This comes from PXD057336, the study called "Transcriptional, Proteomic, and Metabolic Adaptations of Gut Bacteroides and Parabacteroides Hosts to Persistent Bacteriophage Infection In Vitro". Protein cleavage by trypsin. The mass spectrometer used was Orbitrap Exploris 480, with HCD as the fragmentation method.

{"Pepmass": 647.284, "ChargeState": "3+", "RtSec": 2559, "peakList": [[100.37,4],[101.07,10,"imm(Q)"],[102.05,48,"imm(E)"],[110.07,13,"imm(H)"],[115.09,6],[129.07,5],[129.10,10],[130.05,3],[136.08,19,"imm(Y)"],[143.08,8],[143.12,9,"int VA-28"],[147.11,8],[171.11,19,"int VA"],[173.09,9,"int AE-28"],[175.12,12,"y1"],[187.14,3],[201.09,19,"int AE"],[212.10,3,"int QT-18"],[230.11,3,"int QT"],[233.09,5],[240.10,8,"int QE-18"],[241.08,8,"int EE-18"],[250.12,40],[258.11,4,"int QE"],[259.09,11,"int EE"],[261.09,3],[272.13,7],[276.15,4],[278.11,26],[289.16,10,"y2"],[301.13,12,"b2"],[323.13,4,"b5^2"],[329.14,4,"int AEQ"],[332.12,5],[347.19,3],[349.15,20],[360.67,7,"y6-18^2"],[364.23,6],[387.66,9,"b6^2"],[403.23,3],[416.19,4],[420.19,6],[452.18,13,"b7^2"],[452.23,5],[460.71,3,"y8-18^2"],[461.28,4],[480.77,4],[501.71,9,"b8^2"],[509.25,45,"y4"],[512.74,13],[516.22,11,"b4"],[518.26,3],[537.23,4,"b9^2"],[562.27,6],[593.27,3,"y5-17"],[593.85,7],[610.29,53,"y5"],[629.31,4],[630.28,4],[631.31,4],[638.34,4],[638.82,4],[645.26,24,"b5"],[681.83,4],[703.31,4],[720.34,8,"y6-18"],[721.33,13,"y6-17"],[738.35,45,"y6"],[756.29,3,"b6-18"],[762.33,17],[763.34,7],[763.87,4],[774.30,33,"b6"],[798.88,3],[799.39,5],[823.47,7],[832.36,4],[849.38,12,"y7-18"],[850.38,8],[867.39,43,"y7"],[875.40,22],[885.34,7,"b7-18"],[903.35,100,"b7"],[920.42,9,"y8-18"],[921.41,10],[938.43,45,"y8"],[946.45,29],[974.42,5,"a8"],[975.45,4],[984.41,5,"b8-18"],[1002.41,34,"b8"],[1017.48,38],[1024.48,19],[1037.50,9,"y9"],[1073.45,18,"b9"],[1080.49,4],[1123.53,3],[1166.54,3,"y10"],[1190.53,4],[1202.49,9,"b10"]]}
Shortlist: {"HYSQEEEVAEQTGYNR": 0.99}
Formula: C81H118N24O32 | Monoisotopic mass: 1938.8344 Da | Share of listed intensity explained: 65% | Bond coverage: 12 of 15
Likely co-fragmented peptide: NYAALDEDQQK (2+), giving y1 (147.11), b2 (278.11), b3 (349.15), y3 (403.23), b4 (420.19), y4 (518.26), y6 (762.33), y7 (875.40), y8 (946.45), y9 (1017.48)